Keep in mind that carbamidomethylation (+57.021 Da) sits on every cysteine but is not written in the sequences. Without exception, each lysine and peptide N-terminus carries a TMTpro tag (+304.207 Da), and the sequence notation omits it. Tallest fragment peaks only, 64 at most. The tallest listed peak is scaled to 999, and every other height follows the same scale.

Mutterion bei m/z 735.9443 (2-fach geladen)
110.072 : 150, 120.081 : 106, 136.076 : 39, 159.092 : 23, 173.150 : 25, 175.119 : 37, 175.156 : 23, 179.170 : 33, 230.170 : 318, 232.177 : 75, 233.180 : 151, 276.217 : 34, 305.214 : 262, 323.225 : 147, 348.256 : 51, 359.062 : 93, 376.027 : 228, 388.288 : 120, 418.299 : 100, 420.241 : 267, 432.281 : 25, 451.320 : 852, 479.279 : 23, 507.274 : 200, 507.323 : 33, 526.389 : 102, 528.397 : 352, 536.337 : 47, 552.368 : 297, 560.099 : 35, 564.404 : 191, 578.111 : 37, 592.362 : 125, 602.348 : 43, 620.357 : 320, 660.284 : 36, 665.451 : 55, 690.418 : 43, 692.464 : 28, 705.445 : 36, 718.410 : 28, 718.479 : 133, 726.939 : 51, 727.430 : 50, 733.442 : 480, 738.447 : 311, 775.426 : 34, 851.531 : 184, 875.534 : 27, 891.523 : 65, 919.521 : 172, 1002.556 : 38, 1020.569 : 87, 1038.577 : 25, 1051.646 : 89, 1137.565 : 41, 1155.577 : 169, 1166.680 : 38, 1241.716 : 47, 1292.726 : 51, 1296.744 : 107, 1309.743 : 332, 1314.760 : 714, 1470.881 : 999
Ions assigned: 1470.881 is prec, 451.320 is y1, 733.442 is b4, 620.357 is b3, 738.447 is y3, 552.368 is y2, 420.241 is b1, 305.214 is tag ion, 507.274 is b2, 851.531 is y4, 919.521 is b5, 592.362 is a3, 1051.646 is y6, 1020.569 is b6, 891.523 is a5, 726.939 is prec-H2O^2, 727.430 is prec-NH3^2, 602.348 is b3-H2O, 1002.556 is b6-H2O, 705.445 is a4, 159.092 is immonium W, 479.279 is a2
Best match: N[+0.9840]SILWTK
Estimated probability: 99%
Mods: deamidation on N1
Formula: C56[13C]14H113N11[15N]4O18
Calculated monoisotopic mass: 1469.8739 Da
Precursor mass error: +0.1 ppm
Share of listed intensity explained: 53%
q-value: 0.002
Source protein: Titin (TTN, A0A9F5I8Y1)
Organism: Python bivittatus
Neutral mass: 1469.874 Da

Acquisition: Sample origin: Python bivittatus. Recorded for this sample: material: heart ventricle tissue; mixed: pooled feeding timepoints (TMT multiplex). The peptides come from proteins digested with trypsin. The spectra were recorded on Q Exactive HF-X. Multiply charged fragments may be listed at their singly charged m/z, since the data were charge-deconvoluted.